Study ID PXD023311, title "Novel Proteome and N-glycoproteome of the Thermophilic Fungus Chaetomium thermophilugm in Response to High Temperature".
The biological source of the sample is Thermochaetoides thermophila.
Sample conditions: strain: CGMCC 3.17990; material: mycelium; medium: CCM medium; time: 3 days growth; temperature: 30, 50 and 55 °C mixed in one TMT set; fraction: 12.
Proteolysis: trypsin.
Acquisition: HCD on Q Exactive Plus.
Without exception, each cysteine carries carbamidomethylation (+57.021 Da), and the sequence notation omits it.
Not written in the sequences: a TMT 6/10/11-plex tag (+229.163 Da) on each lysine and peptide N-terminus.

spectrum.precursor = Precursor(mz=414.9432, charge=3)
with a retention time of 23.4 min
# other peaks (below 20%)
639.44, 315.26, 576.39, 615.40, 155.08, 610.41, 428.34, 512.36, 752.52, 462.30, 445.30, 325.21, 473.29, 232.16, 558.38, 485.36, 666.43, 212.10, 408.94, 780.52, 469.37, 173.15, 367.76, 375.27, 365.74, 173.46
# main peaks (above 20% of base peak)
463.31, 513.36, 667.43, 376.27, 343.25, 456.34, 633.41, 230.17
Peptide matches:
1. LLGPGLSK (99%)
Modified residues: only the fixed ones
Monoisotopic mass: 1241.8113 Da
Explained intensity: 96%
Cleavages seen: 7 of 7
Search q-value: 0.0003
Organism: Chaetomium thermophilum
Observed mass: 1241.808 Da
Order not shown by the fragments: none
Peaks accounted for:
  376.27 y1
  463.31 y2
  232.16 y2 2+
  576.39 y3
  633.41 y4
  365.74 y5 2+
  343.25 b1
  456.34 b2
  513.36 b3
  610.41 b4
  667.43 b5
  780.52 b6
  445.30 y2-H2O
  558.38 y3-H2O
  615.40 y4-H2O
  315.26 a1
  428.34 a2
  485.36 a3
  639.44 a5
  752.52 a6
  408.94 prec-H2O 3+
  155.08 int. GP
  212.10 int. GPG
  230.17 whole tag